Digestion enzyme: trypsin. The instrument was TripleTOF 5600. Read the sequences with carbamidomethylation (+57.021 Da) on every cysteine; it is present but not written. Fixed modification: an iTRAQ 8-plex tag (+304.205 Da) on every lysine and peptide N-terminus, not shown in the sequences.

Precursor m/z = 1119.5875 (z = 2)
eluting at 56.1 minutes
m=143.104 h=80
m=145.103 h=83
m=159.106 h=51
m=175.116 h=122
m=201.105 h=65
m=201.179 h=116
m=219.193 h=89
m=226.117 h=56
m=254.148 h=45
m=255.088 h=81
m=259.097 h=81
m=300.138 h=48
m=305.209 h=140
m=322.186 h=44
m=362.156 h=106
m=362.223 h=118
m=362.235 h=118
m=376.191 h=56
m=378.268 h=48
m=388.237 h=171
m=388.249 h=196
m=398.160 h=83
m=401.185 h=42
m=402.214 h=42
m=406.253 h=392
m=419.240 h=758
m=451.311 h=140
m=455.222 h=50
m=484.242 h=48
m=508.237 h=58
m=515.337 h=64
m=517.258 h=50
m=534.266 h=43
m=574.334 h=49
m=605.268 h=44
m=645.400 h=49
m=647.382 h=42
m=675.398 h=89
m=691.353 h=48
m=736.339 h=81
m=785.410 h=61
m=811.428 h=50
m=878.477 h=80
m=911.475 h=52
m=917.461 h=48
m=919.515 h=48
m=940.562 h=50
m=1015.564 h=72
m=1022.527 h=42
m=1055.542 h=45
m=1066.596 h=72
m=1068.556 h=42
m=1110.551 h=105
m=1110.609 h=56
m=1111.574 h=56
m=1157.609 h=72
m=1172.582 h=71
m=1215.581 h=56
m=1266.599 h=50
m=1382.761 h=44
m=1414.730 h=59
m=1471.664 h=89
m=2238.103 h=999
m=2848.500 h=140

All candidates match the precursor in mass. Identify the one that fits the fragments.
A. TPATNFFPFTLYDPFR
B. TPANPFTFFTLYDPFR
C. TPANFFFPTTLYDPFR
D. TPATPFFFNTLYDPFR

D - TPATPFFFNTLYDPFR. Tally of matched b and y ions: 7 for A, 6 for B, 6 for C and 10 for D.

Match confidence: firm
Peaks accounted for: 175.116 is y1; 322.186 is y2; 419.240 is y3; 534.266 is y4; 911.475 is y7; 1172.582 is y9; 406.253 is b1; 675.398 is b4; 919.515 is b6; 1066.596 is b7; 402.214 is y3-NH3; 378.268 is a1; 305.209 is cleaved tag